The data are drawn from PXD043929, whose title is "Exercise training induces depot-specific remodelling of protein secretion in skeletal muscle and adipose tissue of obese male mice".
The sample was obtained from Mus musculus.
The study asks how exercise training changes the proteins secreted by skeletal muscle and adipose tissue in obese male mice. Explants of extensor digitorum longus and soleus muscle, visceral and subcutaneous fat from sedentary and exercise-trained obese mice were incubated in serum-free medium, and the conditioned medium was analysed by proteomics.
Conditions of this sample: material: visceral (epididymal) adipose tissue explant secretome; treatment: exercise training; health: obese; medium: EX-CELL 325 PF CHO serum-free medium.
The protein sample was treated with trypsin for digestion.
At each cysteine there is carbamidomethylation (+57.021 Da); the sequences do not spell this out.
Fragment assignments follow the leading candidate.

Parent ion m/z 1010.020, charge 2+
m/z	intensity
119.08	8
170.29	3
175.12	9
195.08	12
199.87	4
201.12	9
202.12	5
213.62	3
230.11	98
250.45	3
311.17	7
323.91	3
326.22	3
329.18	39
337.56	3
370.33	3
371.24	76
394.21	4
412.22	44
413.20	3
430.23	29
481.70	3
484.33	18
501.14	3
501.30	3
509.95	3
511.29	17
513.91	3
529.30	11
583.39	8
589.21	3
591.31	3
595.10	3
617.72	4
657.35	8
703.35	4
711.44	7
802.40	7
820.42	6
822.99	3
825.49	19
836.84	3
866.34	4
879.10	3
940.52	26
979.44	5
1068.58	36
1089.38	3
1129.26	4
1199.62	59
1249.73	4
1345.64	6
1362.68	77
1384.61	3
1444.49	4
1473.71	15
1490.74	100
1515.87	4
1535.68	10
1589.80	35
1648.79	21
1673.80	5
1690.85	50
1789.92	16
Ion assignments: 175.12 is y(1), 371.24 is y(3), 484.33 is y(4), 583.39 is y(5), 711.44 is y(7), 825.49 is y(8), 940.52 is y(9), 1068.58 is y(10), 1199.62 is y(11), 1362.68 is y(12), 1490.74 is y(13), 1589.80 is y(14), 1690.85 is y(15), 1789.92 is y(16), 230.11 is b(2), 329.18 is b(3), 430.23 is b(4), 529.30 is b(5), 657.35 is b(6), 820.42 is b(7), 1648.79 is b(15), 591.31 is y(11)-H2O++, 1345.64 is y(12)-NH3, 1473.71 is y(13)-NH3, 311.17 is b(3)-H2O, 412.22 is b(4)-H2O, 413.20 is b(4)-NH3, 511.29 is b(5)-H2O, 802.40 is b(7)-H2O, 202.12 is a(2), 201.12 is int(VT)
Proposed sequence: TQVTVQYMQDNGAVIPVR
Chance of being right: 0.99
Modified residues: none; Molecular formula: C87H143N25O28S; Calculated mass: 2018.0255 Da; Share of listed intensity explained: 86%; Cleavages seen: 14 of 17; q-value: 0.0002; Organism: Mus musculus; Measured neutral mass: 2018.025 Da